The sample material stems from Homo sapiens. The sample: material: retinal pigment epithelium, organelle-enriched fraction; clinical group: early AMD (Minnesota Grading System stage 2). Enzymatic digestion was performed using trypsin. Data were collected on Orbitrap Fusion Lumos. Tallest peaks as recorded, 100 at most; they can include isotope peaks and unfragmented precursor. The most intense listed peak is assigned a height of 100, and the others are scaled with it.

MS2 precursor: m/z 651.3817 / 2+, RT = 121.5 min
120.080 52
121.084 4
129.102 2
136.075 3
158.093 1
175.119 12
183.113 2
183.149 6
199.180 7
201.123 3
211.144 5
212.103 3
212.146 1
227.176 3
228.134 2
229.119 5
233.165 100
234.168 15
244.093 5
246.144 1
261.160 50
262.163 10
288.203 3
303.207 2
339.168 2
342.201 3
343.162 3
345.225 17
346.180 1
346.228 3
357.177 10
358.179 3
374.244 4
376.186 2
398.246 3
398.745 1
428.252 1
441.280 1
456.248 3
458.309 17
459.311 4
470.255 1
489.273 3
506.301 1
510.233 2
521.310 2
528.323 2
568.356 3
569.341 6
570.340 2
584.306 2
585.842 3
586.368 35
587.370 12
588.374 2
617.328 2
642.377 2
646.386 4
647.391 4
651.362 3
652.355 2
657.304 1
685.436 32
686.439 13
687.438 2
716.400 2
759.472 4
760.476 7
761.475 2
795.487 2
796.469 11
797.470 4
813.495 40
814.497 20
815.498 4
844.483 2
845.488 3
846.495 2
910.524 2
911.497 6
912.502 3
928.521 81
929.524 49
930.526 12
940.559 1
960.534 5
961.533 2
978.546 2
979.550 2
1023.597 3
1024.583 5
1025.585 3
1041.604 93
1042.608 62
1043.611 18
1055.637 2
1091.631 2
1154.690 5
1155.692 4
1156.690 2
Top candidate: FLLDQVQLGLR (0.99)
Monoisotopic mass: 1300.7503 Da
Error: -1.1 ppm
Matched intensity: 89%
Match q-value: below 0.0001
Protein: Tetraspanin-10 (TSPAN10, Q9H1Z9)
Organism: Homo sapiens
Observed mass: 1300.749 Da
Residues whose order the peaks leave open: none
Peak assignments: {"120.08": "F immonium", "121.08": "F immonium isotope", "158.09": "y1-NH3", "175.12": "y1", "199.18": "internal LL-CO", "201.12": "internal LD-CO", "227.18": "internal LL", "228.13": "internal QV", "229.12": "internal LD", "233.17": "a2", "234.17": "a2 isotope", "244.09": "internal DQ", "261.16": "b2", "262.16": "b2 isotope", "288.20": "y2", "342.20": "internal LLD", "343.16": "internal DQV", "345.23": "y3", "346.23": "y3 isotope", "357.18": "internal LDQ", "358.18": "internal LDQ isotope", "374.24": "b3", "441.28": "y4-NH3", "456.25": "y8-NH3^2", "458.31": "y4", "459.31": "y4 isotope", "489.27": "b4", "521.31": "y9^2", "569.34": "y5-NH3", "570.34": "y5-NH3 isotope", "586.37": "y5", "587.37": "y5 isotope", "588.37": "y5 2nd isotope", "617.33": "b5", "642.38": "prec-H2O^2", "685.44": "y6", "686.44": "y6 isotope", "687.44": "y6 2nd isotope", "716.40": "b6", "796.47": "y7-NH3", "797.47": "y7-NH3 isotope", "813.50": "y7", "814.50": "y7 isotope", "815.50": "y7 2nd isotope", "911.50": "y8-NH3", "912.50": "y8-NH3 isotope", "928.52": "y8", "929.52": "y8 isotope", "930.53": "y8 2nd isotope", "1023.60": "y9-H2O", "1024.58": "y9-NH3", "1025.59": "y9-NH3 isotope", "1041.60": "y9", "1042.61": "y9 isotope", "1043.61": "y9 2nd isotope", "1154.69": "y10", "1155.69": "y10 isotope", "1156.69": "y10 2nd isotope"}